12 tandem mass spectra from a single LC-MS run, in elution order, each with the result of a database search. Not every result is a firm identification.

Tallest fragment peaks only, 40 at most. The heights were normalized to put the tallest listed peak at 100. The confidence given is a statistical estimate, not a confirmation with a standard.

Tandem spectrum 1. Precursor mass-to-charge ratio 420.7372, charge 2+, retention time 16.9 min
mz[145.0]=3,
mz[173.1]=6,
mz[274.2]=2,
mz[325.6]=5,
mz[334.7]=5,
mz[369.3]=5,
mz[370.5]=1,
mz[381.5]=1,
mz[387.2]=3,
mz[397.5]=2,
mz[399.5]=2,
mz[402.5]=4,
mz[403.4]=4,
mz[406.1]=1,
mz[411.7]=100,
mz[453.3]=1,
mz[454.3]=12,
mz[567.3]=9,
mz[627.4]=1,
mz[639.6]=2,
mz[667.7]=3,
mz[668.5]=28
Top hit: TATLGNQK[+8.0142]
Est. probability: 99%
Molecular formula: C28[13C]6H61N9[15N]2O13
Calculated mass: 839.4592 Da
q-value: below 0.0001
Observed mass: 839.460 Da
Annotation:
* 145.0 = a2
* 173.1 = b2
* 274.2 = b3
* 334.7 = y6++
* 369.3 = b4-H2O
* 387.2 = b4
* 397.5 = y3
* 411.7 = precursor-H2O++
* 454.3 = y4
* 567.3 = y5
* 668.5 = y6

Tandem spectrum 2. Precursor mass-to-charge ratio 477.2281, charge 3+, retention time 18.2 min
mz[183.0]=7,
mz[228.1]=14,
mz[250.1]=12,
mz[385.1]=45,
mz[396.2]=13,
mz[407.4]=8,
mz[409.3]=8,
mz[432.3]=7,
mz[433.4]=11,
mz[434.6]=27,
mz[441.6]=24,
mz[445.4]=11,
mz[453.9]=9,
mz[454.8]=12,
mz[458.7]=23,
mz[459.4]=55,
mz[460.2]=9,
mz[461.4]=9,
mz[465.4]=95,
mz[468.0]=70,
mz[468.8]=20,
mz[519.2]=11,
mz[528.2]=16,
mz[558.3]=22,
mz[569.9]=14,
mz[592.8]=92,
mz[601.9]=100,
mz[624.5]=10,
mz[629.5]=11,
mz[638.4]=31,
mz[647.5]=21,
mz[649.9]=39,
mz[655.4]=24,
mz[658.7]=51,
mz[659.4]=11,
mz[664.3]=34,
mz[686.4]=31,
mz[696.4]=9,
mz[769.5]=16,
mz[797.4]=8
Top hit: LNFSHGSHEEHK[+8.0142]
Est. probability: 70%
Observed mass: 1428.662 Da
Annotation:
* 228.1 = b2
* 407.4 = y7-H2O++
* 528.2 = y9++
* 569.9 = b10++
* 601.9 = y10++
* 638.4 = b11++
* 658.7 = y11++

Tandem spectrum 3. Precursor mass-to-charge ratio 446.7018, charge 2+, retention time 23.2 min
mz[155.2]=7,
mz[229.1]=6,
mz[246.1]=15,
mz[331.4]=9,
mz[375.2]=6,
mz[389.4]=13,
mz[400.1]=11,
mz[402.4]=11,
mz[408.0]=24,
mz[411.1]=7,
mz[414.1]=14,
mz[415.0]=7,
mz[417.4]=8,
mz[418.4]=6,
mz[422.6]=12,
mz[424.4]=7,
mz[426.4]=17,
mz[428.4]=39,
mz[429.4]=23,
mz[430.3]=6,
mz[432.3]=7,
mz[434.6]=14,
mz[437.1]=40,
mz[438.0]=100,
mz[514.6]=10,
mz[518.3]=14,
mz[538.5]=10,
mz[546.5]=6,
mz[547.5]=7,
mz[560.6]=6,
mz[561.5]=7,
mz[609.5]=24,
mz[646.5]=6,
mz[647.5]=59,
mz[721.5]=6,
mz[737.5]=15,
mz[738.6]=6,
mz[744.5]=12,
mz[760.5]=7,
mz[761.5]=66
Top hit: MNEEYAK[+8.0142]
Est. probability: 99%
Molecular formula: C31[13C]6H57N7[15N]2O14S
Calculated mass: 891.3888 Da
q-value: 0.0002
Protein match: Oligopeptidase F (NWMN_0870, A0A0H3KBV6)
Organism: Staphylococcus aureus
Observed mass: 891.389 Da
Annotation:
* 155.2 = y1
* 229.1 = b2-NH3
* 246.1 = b2
* 375.2 = b3
* 389.4 = y3
* 438.0 = precursor-H2O++
* 518.3 = y4
* 647.5 = y5
* 721.5 = b6-NH3
* 744.5 = y6-NH3
* 761.5 = y6

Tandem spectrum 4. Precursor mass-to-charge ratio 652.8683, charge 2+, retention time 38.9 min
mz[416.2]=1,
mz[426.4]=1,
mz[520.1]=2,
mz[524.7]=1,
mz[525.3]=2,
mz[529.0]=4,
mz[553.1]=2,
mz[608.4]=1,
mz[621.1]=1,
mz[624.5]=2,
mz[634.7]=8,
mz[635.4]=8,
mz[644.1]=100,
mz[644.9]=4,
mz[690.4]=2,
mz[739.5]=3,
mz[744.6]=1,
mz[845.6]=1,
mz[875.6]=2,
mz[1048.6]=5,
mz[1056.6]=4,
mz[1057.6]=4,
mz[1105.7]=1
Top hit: QATEK[+8.0142]DVVQIR[+10.0083]
Est. probability: 95%
Molecular formula: C42[13C]12H95N11[15N]6O19
Calculated mass: 1303.7215 Da
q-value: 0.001
Protein match: Acetyltransferase, GNAT family protein (NWMN_0574, A0A0H3KES2)
Organism: Staphylococcus aureus
Observed mass: 1303.722 Da
Annotation:
* 426.4 = y3
* 624.5 = y5
* 644.1 = precursor-H2O++
* 739.5 = y6
* 875.6 = y7

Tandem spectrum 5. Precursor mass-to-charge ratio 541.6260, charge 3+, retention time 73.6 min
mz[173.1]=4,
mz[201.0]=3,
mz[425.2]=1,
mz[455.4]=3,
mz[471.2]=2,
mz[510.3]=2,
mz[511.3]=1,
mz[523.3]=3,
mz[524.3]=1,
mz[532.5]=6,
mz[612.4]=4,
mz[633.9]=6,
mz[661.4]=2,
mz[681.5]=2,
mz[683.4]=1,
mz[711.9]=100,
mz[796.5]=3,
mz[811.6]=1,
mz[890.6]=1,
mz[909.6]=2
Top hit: SIGVAHANVIEYVDK[+8.0142]
Est. probability: 90%
Molecular formula: C66[13C]6H115N17[15N]2O23
Calculated mass: 1621.8555 Da
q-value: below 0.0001
Protein match: DegV domain-containing protein SAV1425 (SAV1425, P67370)
Organism: Staphylococcus aureus
Observed mass: 1621.856 Da
Annotation:
* 173.1 = a2
* 201.0 = b2
* 532.5 = y4
* 633.9 = y11++
* 661.4 = y5
* 711.9 = y13++

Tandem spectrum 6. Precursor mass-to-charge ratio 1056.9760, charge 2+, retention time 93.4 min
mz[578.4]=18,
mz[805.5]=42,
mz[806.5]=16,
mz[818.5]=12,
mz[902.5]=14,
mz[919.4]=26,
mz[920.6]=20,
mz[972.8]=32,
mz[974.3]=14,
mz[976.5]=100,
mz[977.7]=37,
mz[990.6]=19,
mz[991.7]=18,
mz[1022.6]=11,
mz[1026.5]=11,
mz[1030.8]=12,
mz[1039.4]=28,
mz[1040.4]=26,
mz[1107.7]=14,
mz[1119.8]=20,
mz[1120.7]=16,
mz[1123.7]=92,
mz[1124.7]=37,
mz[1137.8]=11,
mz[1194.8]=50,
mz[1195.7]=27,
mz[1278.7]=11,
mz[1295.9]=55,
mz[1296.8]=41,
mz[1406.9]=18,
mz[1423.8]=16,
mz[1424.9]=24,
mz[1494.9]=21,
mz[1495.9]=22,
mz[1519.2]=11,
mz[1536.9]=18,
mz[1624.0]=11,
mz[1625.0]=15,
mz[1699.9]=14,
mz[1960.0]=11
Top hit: MTEQEAQTAFGNGGLYMEK[+8.0142]
Est. probability: 99%
Molecular formula: C83[13C]6H137N21[15N]2O32S2
Calculated mass: 2111.9383 Da
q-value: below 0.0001
Observed mass: 2111.937 Da
Annotation:
* 578.4 = y4
* 805.5 = y7
* 806.5 = y7 13C
* 818.5 = b7
* 902.5 = b8-NH3 or y8-NH3
* 919.4 = b8 or y8
* 976.5 = y9
* 977.7 = y9 13C
* 990.6 = b9
* 1123.7 = y10
* 1124.7 = y10 13C
* 1194.8 = y11
* 1195.7 = y11 13C
* 1278.7 = y12-NH3
* 1295.9 = y12
* 1296.8 = y12 13C
* 1423.8 = y13
* 1494.9 = y14
* 1495.9 = y14 13C
* 1624.0 = y15

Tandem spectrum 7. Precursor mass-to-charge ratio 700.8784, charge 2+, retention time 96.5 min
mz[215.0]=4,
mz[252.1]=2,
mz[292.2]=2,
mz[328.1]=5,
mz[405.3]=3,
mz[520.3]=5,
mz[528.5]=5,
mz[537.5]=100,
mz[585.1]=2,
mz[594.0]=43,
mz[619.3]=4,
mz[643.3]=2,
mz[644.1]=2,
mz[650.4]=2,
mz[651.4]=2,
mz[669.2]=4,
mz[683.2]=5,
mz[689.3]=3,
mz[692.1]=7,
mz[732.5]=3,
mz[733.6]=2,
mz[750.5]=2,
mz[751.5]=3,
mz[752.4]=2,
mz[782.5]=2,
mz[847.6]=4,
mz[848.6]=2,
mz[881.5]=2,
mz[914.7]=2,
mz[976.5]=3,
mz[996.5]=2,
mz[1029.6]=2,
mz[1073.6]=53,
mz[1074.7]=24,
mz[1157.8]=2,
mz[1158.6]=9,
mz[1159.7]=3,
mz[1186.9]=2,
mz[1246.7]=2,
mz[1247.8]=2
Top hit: DVLPEDIVDIHK[+8.0142]
Est. probability: 99%
Molecular formula: C56[13C]6H101N13[15N]2O21
Calculated mass: 1399.7438 Da
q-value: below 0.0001
Protein match: Sigma factor sigB regulation protein (rsbU, A0A0H3KE27)
Organism: Staphylococcus aureus
Observed mass: 1399.742 Da
Annotation:
* 215.0 = b2
* 292.2 = y2
* 328.1 = b3
* 405.3 = y3
* 520.3 = y4
* 537.5 = y9++
* 594.0 = y10++
* 619.3 = y5
* 669.2 = b6
* 692.1 = precursor-H2O++
* 732.5 = y6
* 782.5 = b7
* 847.6 = y7
* 848.6 = y7 13C
* 881.5 = b8
* 976.5 = y8
* 996.5 = b9
* 1073.6 = y9
* 1074.7 = y9 13C
* 1246.7 = b11
* 1247.8 = b11 13C

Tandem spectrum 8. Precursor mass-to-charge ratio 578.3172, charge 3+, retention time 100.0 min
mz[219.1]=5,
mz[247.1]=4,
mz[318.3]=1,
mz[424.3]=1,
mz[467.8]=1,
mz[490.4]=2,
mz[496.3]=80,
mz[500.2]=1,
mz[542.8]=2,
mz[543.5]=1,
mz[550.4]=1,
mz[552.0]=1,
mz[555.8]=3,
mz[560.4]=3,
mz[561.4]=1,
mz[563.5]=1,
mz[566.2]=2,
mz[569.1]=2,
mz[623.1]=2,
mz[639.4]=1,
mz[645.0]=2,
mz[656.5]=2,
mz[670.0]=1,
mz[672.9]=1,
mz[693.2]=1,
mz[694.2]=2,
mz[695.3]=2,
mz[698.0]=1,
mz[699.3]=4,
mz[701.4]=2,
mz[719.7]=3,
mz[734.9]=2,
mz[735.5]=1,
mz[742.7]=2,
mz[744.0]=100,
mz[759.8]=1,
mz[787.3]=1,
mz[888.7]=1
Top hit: none found
Observed mass: 1731.930 Da

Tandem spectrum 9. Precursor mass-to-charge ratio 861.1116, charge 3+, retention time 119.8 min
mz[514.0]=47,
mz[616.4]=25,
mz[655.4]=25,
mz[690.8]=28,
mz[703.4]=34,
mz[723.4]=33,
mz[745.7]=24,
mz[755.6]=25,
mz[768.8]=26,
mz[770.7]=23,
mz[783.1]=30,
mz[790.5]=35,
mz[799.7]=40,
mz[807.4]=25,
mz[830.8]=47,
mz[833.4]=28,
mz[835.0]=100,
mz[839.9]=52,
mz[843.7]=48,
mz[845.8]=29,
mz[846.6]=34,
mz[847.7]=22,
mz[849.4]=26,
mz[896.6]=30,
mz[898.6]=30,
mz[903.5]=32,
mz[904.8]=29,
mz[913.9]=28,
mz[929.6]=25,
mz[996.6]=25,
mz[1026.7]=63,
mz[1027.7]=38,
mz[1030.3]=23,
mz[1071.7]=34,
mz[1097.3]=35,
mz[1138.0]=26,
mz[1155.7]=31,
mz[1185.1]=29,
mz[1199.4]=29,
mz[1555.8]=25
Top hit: unassigned
Observed mass: 2580.313 Da

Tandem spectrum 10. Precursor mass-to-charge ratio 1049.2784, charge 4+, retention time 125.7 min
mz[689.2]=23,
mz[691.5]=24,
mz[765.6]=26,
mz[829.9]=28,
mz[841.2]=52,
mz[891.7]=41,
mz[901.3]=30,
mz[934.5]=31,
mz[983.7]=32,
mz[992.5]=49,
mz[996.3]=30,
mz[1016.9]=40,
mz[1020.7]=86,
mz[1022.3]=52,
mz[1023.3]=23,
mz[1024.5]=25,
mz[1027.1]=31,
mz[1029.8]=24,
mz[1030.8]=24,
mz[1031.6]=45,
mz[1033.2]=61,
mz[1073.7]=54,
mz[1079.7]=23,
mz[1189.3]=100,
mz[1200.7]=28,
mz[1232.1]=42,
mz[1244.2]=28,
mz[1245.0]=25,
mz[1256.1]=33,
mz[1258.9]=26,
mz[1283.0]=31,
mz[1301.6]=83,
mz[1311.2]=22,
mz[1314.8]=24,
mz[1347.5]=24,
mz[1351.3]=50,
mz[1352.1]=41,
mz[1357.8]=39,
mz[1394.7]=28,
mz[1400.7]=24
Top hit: DLSNAGAHVVDESVVVDNNIVTSR[+10.0083]VPDDLDDFNR[+10.0083]EIVK[+8.0142]
Est. probability: 90%
Molecular formula: C159[13C]18H285N41[15N]10O65
Calculated mass: 4193.0871 Da
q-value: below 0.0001
Protein match: Uncharacterized protein SAV1875 (SAV1875, P0A0K0)
Organism: Staphylococcus aureus
Observed mass: 4193.084 Da
Annotation:
* 691.5 = y11++
* 829.9 = y21+++
* 901.3 = y23+++
* 934.5 = y24+++
* 996.3 = y26+++
* 1073.7 = y18++
* 1079.7 = b11
* 1189.3 = y31+++
* 1232.1 = y33+++
* 1244.2 = y21++
* 1301.6 = y22++ or b25++
* 1347.5 = b37+++
* 1351.3 = y23++
* 1394.7 = b14
* 1400.7 = y24++

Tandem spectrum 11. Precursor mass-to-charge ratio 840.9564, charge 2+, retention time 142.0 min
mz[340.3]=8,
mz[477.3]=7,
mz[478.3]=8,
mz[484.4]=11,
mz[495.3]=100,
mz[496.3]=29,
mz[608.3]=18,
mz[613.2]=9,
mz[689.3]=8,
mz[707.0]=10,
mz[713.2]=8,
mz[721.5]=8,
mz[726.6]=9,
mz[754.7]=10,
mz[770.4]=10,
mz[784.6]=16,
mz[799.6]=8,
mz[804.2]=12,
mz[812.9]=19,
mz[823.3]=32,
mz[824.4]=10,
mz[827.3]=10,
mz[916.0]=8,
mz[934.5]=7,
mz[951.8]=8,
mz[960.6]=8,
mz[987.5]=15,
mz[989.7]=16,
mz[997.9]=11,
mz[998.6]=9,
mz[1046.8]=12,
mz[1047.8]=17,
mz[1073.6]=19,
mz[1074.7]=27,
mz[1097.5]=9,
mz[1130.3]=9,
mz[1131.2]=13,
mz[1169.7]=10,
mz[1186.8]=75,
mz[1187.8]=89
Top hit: DIYQALQQLIPNEK[+8.0142]
Est. probability: 65%
Observed mass: 1679.898 Da
Annotation:
* 477.3 = y4-H2O
* 478.3 = y4-NH3
* 495.3 = y4
* 496.3 = y4 13C
* 608.3 = y5
* 721.5 = y6
* 960.6 = b8 or y8-NH3
* 1073.6 = b9
* 1169.7 = b10-NH3
* 1186.8 = b10

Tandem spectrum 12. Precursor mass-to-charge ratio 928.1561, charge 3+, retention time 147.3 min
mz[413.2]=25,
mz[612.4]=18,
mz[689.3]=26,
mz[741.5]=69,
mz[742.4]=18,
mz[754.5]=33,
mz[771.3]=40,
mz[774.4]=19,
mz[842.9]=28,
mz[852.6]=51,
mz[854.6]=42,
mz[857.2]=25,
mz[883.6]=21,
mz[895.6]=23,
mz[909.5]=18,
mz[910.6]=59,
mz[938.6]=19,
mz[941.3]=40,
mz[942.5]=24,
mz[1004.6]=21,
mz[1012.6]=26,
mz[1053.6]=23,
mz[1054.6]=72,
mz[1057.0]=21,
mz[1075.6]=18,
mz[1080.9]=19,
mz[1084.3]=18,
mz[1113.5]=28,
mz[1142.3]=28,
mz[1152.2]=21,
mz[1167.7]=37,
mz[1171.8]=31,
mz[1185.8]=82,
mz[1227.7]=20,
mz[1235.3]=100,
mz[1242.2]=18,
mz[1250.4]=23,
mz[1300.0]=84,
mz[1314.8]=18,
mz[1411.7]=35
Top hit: VNDQTNVPVIFGILTTESIEQAVER[+10.0083]
Est. probability: 90%
Molecular formula: C115[13C]6H198N28[15N]4O42
Calculated mass: 2781.4424 Da
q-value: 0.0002
Protein match: 6,7-dimethyl-8-ribityllumazine synthase (ribH, A6QHU9)
Organism: Staphylococcus aureus
Observed mass: 2781.446 Da
Annotation:
* 413.2 = y3
* 612.4 = y5
* 741.5 = y6
* 742.4 = y6 13C
* 754.5 = b7-NH3
* 771.3 = b7
* 842.9 = y15-H2O++
* 854.6 = y7
* 857.2 = b16++
* 941.3 = y8
* 942.5 = y8 13C
* 1012.6 = b19-H2O++
* 1053.6 = y9-NH3
* 1113.5 = y20++
* 1171.8 = y10
* 1185.8 = b22++
* 1227.7 = b11 or y22++
* 1235.3 = b23++
* 1300.0 = b24++

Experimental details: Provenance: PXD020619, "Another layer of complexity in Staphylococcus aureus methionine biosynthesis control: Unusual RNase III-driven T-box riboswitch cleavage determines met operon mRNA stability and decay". In terms of species, the sample is from Staphylococcus aureus subsp. aureus str. Newman. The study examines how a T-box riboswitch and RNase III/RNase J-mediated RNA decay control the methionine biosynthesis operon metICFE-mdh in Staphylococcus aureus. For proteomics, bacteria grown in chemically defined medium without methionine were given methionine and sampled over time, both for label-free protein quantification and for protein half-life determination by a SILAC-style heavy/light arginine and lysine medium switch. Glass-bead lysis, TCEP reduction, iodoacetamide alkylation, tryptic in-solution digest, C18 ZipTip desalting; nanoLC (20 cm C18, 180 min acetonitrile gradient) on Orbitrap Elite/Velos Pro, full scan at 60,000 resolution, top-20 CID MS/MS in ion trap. Proteins were subjected to digestion with trypsin. Ion dissociation was performed by CID. Fragment tolerance: 0.5 m/z.